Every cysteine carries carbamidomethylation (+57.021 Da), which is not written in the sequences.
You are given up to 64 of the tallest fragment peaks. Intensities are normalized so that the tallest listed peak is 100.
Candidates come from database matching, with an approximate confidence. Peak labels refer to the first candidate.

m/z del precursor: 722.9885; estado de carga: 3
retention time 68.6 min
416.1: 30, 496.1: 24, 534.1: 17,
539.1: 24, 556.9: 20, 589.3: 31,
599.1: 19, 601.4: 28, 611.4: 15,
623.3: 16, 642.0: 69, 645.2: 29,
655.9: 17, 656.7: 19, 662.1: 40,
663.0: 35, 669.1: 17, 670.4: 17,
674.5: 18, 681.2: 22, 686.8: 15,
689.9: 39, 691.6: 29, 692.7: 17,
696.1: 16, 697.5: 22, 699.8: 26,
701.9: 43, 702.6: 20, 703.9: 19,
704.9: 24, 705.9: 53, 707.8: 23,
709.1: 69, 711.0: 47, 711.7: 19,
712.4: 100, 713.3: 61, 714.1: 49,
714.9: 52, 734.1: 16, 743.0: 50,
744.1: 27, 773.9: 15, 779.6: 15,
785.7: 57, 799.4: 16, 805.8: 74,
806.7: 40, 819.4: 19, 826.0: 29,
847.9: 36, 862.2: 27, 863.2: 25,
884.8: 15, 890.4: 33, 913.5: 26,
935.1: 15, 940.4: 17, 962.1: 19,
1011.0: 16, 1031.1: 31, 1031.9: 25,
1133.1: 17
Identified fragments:
mz,ion
496.1,y(9)++
662.1,y(12)++ +SDM
805.8,y(14)++ +WT
589.3,b(10)++
711.0,b(12)++ +QD
1011.0,b(18)++
701.9,b(12)-H2O++
862.2,y(8) or y(15)++
Assignment: DNLTLWTSDMQDDGADEIK (prob. 70%)
Observed mass: 2165.944 Da

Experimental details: Cleaved with trypsin. These are CID spectra. Fragment m/z values are accurate only to about 0.5.